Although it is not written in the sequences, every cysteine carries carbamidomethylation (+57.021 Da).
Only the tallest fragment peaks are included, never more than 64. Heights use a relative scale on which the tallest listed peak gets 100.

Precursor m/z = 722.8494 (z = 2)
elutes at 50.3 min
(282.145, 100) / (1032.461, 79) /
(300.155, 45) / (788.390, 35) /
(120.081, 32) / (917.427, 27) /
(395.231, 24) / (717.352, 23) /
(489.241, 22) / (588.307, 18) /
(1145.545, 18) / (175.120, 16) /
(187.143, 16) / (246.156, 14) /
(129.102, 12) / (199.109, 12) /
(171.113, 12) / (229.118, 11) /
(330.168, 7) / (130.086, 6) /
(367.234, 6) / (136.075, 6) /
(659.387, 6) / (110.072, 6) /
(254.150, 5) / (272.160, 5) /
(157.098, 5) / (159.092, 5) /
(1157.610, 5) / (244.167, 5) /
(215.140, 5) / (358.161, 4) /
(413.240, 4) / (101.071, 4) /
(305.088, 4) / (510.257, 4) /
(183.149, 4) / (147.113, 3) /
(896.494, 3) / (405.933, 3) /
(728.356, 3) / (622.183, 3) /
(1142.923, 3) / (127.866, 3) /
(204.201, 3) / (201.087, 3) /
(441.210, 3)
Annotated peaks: 175.120 -> y1, 246.156 -> y2, 489.241 -> y4, 588.307 -> y5, 717.352 -> y6, 788.390 -> y7, 917.427 -> y8, 1032.461 -> y9, 1145.545 -> y10, 199.109 -> b2, 300.155 -> b3, 413.240 -> b4, 282.145 -> b3-H2O, 395.231 -> b4-H2O, 510.257 -> b5-H2O, 171.113 -> a2, 272.160 -> a3, 187.143 -> LT-CO internal, 201.087 -> EA internal, 215.140 -> LT internal, 229.118 -> ID internal, 330.168 -> TID internal, 358.161 -> IDE internal
Proposed peptides:
* (fo)-GLTIDEAEVNEAR | 0.85
Modified residues: formylation on the N-terminus
Chemical formula: C59H97N17O25
Monoisotopic mass: 1443.6842 Da
Precursor mass error: +0.1 ppm
Matched intensity: 78%
Backbone bonds with an ion: 10 of 12
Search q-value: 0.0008
Precursor neutral mass: 1443.684 Da
Order not fixed by the main ion series: G1-L2, N10-E11

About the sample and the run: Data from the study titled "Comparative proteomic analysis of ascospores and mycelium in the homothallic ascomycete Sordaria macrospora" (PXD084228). organism=Sordaria macrospora. Experimental condition: genotype: wild type; medium: SWG medium. Proteolytic enzyme: trypsin. Acquisition: HCD on Q Exactive HF.